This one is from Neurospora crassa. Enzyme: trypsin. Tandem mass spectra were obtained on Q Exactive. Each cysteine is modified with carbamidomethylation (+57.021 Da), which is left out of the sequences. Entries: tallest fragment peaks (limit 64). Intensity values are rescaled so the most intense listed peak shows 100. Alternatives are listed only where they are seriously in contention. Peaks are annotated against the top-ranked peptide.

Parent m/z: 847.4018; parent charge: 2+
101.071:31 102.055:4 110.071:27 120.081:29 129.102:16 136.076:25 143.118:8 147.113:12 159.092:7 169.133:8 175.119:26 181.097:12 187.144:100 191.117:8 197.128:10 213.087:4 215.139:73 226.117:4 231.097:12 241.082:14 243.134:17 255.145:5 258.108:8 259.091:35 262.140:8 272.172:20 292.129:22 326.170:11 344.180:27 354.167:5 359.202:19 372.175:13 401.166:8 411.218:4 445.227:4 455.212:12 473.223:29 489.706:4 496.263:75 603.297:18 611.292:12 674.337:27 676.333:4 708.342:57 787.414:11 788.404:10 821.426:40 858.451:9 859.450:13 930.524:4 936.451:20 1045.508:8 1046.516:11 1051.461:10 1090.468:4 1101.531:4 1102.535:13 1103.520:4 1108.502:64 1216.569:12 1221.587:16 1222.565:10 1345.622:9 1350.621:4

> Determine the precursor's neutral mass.
M = (m/z − 1.00728) × 2 = 1692.789 Da.

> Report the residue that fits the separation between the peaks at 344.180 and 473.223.
The observed gap, 129.043, agrees with the residue mass of glutamate (E), 129.043.

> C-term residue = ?
Arginine, i.e. R.

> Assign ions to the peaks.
{"a2": 187.144, "y4": 496.263, "b2": 215.139, "y10": 1108.502, "y6": 708.342, "y7": 821.426, "EE internal": 259.091, "b4": 473.223, "imm(H)": 110.071, "b3": 344.180, "y1": 175.119, "y8": 936.451, "y2": 272.172, "y3": 359.202, "LE internal": 243.134, "y11": 1221.587, "EE-H2O internal": 241.082, "LEE internal": 372.175, "y5": 611.292, "EE-CO internal": 231.097, "b4-H2O": 455.212, "b3-H2O": 326.170, "b2-H2O": 197.128, "IGDD internal": 401.166, "y2-NH3": 255.145, "LEE-H2O internal": 354.167, "imm(E)": 102.055, "PD internal": 213.087, "y12": 1350.621, "y7^2": 411.218, "a4": 445.227}

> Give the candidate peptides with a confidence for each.
1. TLEEIGDDLPDHSPR, secure

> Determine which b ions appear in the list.
b2, b3 and b4.

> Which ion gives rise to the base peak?
m/z 187.144 corresponds to a2, i.e. the first 2 residues (TL), charge 1+, minus CO.

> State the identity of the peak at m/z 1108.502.
Assignment for m/z 1108.502: y10, i.e. the last 10 residues (GDDLPDHSPR), charge 1+.